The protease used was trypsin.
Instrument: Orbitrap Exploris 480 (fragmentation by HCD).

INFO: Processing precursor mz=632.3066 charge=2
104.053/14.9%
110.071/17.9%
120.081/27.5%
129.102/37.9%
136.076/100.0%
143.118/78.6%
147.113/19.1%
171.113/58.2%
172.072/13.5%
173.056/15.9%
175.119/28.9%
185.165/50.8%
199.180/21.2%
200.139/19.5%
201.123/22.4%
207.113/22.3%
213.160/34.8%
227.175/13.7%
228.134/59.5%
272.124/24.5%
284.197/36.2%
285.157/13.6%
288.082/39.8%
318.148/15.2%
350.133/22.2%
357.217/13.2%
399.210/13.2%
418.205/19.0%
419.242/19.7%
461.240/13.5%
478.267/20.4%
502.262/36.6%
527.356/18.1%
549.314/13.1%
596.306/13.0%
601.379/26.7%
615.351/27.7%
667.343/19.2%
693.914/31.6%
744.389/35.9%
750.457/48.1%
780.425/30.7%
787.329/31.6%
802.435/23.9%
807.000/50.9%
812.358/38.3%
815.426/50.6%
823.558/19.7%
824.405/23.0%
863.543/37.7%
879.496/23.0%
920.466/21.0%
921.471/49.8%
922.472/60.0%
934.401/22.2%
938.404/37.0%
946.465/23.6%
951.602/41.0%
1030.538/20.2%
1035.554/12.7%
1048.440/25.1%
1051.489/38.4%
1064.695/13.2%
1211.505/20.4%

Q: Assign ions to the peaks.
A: y1 +R (175.12) | y4 +PTE (502.26) | y5 +L (615.35) | y6 +E (744.39) | y7 +A (815.43) | y8 +M (946.47) | b2 +GI (171.11) | b3 +M[Oxidation] (318.15) | y7-H2O^2+ (399.21) | a2 (143.12) | immonium M (104.05)

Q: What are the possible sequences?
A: GIM[Oxidation]MAELPTER, very high
Probably co-isolated: DGDIGNIYNFSEGDHSR (3+, m/z 632.61): b2 (173.06) | b3 (288.08) | y7 (787.33) | y8 (934.40) | y9 (1048.44) | y10 (1211.51)